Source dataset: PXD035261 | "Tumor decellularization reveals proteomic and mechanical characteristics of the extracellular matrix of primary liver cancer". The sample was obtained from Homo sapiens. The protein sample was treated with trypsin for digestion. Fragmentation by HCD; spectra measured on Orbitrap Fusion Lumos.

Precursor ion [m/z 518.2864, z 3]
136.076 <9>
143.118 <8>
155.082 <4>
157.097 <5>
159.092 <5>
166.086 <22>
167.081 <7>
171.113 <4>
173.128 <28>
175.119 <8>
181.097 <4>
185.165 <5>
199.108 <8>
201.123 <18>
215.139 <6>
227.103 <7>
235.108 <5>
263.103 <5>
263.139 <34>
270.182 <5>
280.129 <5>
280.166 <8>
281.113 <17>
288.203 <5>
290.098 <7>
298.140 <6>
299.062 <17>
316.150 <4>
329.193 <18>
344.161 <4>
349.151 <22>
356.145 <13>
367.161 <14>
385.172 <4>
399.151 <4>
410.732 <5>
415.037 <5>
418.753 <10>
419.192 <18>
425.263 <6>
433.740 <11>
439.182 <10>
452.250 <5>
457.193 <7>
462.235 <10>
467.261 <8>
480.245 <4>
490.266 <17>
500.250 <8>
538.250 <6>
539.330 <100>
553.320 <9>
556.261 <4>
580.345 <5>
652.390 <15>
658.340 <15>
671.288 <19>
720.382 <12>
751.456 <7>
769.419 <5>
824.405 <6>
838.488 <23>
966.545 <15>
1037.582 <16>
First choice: ISDSLAQSVVQHLR
Chance of being right: 99%
Molecular formula: C66H113N21O22; Bonds covered: 12 of 13; Protein match: von Willebrand factor A domain-containing protein 8 (VWA8, A3KMH1); Specificity: one end was not made by the enzyme
Labelled peaks:
136.076 <9> (?)
143.118 <8> (?)
155.082 <4> (?)
157.097 <5> (?)
159.092 <5> (?)
166.086 <22> (?)
167.081 <7> (?)
171.113 <4> (?)
173.128 <28> (a2)
175.119 <8> (y1)
181.097 <4> (?)
185.165 <5> (?)
199.108 <8> (?)
201.123 <18> (b2)
215.139 <6> (?)
227.103 <7> (?)
235.108 <5> (?)
263.103 <5> (?)
263.139 <34> (?)
270.182 <5> (?)
280.129 <5> (?)
280.166 <8> (?)
281.113 <17> (?)
288.203 <5> (y2)
290.098 <7> (internal SDS)
298.140 <6> (b3-H2O)
299.062 <17> (?)
316.150 <4> (b3)
329.193 <18> (?)
344.161 <4> (?)
349.151 <22> (?)
356.145 <13> (?)
367.161 <14> (?)
385.172 <4> (b4-H2O)
399.151 <4> (?)
410.732 <5> (?)
415.037 <5> (?)
418.753 <10> (?)
419.192 <18> (?)
425.263 <6> (y3)
433.740 <11> (?)
439.182 <10> (?)
452.250 <5> (?)
457.193 <7> (?)
462.235 <10> (?)
467.261 <8> (?)
480.245 <4> (?)
490.266 <17> (?)
500.250 <8> (?)
538.250 <6> (?)
539.330 <100> (?)
553.320 <9> (y4)
556.261 <4> (?)
580.345 <5> (?)
652.390 <15> (y5)
658.340 <15> (?)
671.288 <19> (?)
720.382 <12> (y13++)
751.456 <7> (y6)
769.419 <5> (?)
824.405 <6> (?)
838.488 <23> (y7)
966.545 <15> (y8)
1037.582 <16> (y9)